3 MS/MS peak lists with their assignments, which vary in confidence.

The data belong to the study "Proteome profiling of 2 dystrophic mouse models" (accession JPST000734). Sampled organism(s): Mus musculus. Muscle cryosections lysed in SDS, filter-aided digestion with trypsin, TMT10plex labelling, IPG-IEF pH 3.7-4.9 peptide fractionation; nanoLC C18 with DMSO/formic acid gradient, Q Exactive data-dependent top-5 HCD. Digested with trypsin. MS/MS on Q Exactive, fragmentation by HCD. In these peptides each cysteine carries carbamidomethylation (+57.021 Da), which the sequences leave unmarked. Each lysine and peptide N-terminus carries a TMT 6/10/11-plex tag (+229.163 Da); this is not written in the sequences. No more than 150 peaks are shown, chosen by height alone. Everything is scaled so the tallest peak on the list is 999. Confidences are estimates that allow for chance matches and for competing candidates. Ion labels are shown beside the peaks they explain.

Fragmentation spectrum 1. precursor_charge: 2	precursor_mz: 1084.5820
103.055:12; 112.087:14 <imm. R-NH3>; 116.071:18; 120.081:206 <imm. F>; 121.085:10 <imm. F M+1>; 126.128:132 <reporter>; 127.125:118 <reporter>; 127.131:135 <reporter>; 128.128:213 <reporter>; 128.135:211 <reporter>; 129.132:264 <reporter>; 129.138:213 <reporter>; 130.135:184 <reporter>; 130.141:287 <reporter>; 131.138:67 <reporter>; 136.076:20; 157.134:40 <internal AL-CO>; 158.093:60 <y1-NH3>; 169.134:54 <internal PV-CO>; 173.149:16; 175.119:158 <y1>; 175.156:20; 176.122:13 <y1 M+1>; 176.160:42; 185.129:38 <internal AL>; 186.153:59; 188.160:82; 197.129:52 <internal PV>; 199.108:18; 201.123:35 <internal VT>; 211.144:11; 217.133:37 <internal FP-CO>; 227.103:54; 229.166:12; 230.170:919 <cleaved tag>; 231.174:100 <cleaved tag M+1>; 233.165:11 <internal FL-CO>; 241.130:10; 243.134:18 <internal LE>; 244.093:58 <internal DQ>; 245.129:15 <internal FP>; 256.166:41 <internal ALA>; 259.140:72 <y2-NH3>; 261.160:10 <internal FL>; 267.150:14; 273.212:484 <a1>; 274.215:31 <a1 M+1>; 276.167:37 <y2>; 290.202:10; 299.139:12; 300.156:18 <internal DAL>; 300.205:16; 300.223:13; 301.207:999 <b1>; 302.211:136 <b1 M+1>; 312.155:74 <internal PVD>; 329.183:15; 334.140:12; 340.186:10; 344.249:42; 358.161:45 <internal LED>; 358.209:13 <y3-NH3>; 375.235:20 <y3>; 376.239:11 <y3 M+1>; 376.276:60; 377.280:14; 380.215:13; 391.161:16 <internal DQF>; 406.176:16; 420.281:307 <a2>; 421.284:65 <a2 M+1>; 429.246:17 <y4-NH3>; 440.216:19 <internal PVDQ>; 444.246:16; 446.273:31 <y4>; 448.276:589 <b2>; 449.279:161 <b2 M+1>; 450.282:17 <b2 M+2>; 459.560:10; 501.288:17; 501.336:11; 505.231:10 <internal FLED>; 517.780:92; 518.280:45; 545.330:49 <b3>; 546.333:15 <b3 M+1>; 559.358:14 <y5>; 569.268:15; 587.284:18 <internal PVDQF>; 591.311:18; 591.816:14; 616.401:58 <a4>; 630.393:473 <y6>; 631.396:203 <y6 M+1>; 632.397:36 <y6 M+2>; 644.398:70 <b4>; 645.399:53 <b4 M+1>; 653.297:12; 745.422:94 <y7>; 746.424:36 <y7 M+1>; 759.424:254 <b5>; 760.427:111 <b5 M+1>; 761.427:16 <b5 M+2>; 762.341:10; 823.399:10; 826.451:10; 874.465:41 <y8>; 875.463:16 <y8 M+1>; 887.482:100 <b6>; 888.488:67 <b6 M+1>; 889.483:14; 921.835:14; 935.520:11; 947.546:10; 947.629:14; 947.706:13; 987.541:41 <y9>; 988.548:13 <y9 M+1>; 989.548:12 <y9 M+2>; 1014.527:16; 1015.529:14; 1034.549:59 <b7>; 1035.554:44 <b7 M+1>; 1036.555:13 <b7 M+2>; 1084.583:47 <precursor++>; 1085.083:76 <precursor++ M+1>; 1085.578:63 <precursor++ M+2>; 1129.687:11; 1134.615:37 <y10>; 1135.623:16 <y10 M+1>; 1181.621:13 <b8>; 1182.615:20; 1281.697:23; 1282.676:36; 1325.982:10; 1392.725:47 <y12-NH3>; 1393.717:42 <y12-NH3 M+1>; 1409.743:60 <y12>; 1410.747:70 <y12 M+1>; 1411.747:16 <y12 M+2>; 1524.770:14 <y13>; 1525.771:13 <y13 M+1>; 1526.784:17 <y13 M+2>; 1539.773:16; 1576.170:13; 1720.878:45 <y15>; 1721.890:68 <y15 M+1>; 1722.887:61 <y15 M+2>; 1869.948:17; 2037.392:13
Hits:
1. AFPVDQFFLEDALAVTR | 0.99
Precursor mass error: -1.0 ppm; Source protein: Putative ATP-dependent RNA helicase DHX57 (Dhx57, Q6P5D3); Protein's organism: Mus musculus; Precursor neutral mass: 2167.149 Da

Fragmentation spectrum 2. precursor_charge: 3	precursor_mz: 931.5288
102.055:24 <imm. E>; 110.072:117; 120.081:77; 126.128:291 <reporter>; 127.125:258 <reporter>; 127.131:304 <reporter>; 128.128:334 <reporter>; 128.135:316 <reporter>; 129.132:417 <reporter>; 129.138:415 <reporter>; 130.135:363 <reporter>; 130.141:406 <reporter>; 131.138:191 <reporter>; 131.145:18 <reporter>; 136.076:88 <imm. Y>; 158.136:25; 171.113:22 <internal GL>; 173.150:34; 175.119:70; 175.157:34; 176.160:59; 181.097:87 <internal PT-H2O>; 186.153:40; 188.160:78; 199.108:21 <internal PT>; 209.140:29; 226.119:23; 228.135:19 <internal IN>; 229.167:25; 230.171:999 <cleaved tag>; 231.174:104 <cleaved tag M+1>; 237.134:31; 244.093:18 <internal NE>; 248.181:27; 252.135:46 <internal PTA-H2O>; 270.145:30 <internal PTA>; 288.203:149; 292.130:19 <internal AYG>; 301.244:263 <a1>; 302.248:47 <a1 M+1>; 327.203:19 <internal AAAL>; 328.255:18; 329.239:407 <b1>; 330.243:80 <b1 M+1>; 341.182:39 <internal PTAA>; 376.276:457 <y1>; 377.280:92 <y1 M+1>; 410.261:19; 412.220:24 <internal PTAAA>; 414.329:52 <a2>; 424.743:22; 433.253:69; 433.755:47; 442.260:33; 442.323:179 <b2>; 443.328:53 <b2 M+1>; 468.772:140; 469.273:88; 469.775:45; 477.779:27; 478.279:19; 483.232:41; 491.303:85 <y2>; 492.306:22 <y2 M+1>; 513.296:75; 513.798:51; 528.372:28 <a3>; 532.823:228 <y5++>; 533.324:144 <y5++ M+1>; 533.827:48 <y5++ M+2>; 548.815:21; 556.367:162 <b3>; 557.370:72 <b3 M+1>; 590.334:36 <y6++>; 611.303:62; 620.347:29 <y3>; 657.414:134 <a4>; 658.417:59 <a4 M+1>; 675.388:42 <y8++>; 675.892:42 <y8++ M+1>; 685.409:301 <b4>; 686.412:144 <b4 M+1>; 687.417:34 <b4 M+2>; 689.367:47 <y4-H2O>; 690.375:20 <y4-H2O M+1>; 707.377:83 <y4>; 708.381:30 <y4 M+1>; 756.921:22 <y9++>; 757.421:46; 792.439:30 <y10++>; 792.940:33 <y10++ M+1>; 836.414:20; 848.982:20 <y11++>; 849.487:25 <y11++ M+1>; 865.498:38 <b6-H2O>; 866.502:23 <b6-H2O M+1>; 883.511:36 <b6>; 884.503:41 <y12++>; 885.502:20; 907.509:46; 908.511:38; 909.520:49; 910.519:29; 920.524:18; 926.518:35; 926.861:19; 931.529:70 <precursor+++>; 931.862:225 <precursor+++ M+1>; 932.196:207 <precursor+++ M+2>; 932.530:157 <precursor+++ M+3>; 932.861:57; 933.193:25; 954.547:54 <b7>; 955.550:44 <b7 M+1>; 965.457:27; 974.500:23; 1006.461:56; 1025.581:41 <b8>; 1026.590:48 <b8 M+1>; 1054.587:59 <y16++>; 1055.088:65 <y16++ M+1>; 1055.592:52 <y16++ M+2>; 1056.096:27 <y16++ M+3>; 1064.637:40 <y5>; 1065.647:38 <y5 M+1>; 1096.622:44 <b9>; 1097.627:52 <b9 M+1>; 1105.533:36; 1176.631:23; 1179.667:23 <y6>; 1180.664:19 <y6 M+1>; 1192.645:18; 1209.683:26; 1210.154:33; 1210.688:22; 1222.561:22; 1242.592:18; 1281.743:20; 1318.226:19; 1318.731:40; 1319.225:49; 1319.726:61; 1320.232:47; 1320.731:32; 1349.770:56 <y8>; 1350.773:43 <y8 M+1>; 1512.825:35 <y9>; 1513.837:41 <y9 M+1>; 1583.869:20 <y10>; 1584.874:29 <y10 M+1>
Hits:
1. VINEPTAAALAYGLDKSEDK | 0.99
Precursor mass error: +2.5 ppm; Source protein: Stress-70 protein, mitochondrial (Hspa9, P38647); Protein's organism: Mus musculus; Precursor neutral mass: 2791.565 Da

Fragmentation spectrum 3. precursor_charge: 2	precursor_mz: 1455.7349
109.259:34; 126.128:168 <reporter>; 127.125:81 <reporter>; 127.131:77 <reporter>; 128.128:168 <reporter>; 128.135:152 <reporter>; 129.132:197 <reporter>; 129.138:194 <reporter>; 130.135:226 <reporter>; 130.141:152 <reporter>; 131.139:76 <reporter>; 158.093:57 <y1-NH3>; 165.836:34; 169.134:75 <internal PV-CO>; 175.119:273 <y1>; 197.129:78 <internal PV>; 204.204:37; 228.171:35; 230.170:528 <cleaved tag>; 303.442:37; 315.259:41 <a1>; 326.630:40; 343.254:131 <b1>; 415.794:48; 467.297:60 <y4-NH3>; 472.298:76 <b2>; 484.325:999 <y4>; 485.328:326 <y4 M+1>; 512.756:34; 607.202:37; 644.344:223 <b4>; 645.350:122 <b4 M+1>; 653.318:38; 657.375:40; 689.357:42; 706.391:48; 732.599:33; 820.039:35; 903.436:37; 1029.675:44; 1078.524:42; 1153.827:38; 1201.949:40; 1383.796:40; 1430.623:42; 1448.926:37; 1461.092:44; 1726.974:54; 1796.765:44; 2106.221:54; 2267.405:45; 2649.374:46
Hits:
1. LEGDM[Oxidation]ATIQVYEETSGVSVGDPVLR | 0.60
2. other | 0.40
Precursor neutral mass: 2909.455 Da